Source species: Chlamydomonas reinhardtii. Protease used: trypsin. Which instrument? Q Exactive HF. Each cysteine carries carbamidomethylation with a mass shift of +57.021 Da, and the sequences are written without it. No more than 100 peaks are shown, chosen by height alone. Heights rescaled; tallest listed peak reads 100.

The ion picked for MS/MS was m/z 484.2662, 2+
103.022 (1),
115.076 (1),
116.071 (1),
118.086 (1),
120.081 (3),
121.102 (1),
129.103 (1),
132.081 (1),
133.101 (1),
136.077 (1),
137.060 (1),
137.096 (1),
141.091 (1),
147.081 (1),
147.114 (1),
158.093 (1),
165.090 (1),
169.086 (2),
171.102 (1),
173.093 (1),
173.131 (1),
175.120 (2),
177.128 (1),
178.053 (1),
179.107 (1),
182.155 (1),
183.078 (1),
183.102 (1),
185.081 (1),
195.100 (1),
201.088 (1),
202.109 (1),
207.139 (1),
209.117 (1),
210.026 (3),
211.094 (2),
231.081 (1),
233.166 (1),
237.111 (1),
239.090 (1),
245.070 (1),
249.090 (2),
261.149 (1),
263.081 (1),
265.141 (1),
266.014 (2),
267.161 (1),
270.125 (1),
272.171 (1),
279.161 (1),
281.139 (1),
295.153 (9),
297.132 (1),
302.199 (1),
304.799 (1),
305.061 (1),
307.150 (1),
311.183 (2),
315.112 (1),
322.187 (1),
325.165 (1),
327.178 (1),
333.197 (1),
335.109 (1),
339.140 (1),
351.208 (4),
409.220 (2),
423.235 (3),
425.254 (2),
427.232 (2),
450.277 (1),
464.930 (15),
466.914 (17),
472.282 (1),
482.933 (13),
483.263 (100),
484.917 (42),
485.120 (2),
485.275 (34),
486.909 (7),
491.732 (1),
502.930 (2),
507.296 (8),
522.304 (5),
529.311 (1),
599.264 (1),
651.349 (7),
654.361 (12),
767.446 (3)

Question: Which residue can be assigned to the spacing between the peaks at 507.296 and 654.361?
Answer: The interval measures 147.065 and matches phenylalanine (F), residue mass 147.068.

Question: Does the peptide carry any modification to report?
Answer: None to report.

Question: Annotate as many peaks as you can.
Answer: 120.08 (imm F), 129.10 (y1-H2O+), 147.11 (y1+), 173.09 (a2+), 183.08 (b2-H2O+), 201.09 (b2+), 333.20 (y3-H2O+), 351.21 (y3+), 450.28 (y4+), 507.30 (y5+), 654.36 (y6+), 767.45 (y7+)

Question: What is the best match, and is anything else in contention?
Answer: EALFGVGFK (99%)

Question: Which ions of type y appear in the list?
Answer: y1, y3, y4, y5, y6 and y7.

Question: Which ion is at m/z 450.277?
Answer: m/z: 450.277 | Ion: y4+ | Description: the last 4 residues (VGFK), charge 1+